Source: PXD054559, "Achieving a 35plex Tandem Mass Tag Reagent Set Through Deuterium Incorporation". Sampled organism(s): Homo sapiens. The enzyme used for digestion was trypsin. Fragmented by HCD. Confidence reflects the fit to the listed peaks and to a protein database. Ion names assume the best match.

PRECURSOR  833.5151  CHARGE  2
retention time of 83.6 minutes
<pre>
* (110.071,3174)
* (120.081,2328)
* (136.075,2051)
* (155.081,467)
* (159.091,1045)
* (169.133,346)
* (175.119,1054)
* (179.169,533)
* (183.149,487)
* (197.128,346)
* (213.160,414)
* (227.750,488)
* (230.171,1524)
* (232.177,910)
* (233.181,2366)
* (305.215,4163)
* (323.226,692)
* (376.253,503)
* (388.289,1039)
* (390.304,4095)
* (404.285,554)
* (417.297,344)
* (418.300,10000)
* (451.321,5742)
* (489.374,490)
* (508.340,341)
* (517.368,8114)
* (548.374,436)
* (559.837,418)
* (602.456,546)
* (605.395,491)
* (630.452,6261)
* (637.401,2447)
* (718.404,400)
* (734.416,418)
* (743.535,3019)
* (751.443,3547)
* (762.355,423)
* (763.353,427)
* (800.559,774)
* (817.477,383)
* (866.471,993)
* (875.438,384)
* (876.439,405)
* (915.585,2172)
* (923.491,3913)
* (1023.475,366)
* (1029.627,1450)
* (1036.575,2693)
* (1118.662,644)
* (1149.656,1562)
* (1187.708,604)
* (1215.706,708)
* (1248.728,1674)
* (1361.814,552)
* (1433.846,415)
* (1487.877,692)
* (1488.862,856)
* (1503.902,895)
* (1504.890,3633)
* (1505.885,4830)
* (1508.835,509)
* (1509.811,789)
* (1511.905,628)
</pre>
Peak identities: 451.32 y1; 637.40 y2; 751.44 y3; 866.47 y4; 923.49 y5; 1036.58 y6; 1149.66 y7; 1248.73 y8; 418.30 b1; 517.37 b2; 630.45 b3; 743.54 b4; 800.56 b5; 915.59 b6; 1029.63 b7; 1215.71 b8; 734.42 y3-NH3; 390.30 a1; 489.37 a2; 602.46 a3; 1187.71 a8; 213.16 internal VI; 159.09 imm W; 305.22 intact tag
Putative IDs:
* (+304.21)-IVILGDNWK(+304.21) (0.99)
PTMs: a TMTpro tag on the N-terminus and a TMTpro tag on K9; Theoretical neutral mass: 1665.0111 Da; Mass error: +2.7 ppm; Share of listed intensity explained: 64%; Cleavages seen: 8 of 8; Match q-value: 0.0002; Source protein: SEC14-like protein 4 (SEC14L4, Q9UDX3); Residues: 217-225; Taxon: Homo sapiens; Measured neutral mass: 1665.016 Da